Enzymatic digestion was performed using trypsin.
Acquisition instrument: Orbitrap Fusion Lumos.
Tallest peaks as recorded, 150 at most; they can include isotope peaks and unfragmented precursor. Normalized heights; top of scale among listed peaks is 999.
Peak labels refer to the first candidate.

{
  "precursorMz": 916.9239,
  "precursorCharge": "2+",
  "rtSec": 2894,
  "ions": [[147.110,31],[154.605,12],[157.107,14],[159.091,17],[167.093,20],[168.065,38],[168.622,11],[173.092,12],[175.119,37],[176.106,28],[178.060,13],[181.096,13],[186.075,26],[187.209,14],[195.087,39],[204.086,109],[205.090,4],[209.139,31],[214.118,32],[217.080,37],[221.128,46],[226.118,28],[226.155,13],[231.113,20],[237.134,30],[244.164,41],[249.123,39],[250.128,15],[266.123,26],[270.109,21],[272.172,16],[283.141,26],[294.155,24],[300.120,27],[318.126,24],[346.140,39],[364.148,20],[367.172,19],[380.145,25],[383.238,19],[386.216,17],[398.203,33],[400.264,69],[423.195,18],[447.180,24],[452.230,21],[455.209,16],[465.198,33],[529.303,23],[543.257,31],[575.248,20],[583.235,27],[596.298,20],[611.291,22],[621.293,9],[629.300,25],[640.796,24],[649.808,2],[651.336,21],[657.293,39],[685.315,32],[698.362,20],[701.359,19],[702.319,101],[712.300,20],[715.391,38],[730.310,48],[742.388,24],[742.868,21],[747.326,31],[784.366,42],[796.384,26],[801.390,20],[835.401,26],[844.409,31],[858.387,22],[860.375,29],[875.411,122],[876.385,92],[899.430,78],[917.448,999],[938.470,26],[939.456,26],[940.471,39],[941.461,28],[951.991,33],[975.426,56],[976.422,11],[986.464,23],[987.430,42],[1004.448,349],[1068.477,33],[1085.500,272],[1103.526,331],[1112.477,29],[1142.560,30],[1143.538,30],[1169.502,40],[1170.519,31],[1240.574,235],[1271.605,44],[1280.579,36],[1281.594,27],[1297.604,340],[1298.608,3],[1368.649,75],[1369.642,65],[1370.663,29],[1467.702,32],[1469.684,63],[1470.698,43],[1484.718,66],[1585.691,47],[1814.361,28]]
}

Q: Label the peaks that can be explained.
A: y1 +K (147.110) | y2 +P (244.164) | y3 +R (400.264) | y4 +E (529.303) | y5 +W (715.391) | y6 +C[Carbamidomethyl] (875.411) | y7 +E (1004.448) | y8 +V (1103.526) | y9 +H (1240.574) | y10 +G (1297.604) | y11 +A (1368.649) | y12 +T (1469.684) | b2 +FT (249.123) | b3 +D (364.148) | b4 +T (465.198) | b7 +AGH (730.310) | y2-H2O (226.155) | y3-NH3 (383.238) | y5-NH3 (698.362) | y6-NH3 (858.387) | y7-H2O (986.464) | y7-NH3 (987.430) | y8-H2O (1085.500) | y8-H2O++ (543.257) | y10-NH3 (1280.579) | y10-NH3++ (640.796) | b2-H2O (231.113) | b3-H2O (346.140) | b4-H2O (447.180) | b6-H2O (575.248) | b7-H2O (712.300) | a2 (221.128) | a7 (702.319) | internal GH-CO (167.093) | internal TA (173.092) | internal GH (195.087) | internal HV-CO (209.139) | internal TD (217.080) | internal HV (237.134) | internal AGH (266.123) | internal GHV (294.155) | internal TDT-H2O (300.120) | internal TDT (318.126) | internal TAGH (367.172) | internal GHVE (423.195) | imm W (159.091) | b2 13C (250.128) | y10 13C (1298.608) | y11 13C (1369.642) | y12 13C (1470.698)

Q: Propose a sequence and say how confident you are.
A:
* FTDTAGHVEC[Carbamidomethyl]WERPK (high, 99%)

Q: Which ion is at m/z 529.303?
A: The peak at m/z 529.303 comes from y4, that is, the last 4 residues (ERPK), charge 1+.

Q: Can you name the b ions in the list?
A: b2, b3, b4 and b7.

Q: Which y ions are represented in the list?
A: y1, y2, y3, y4, y5, y6, y7, y8, y9, y10, y11 and y12.

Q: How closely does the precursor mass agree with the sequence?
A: The expected m/z is 916.9229, making the error +1.1 ppm.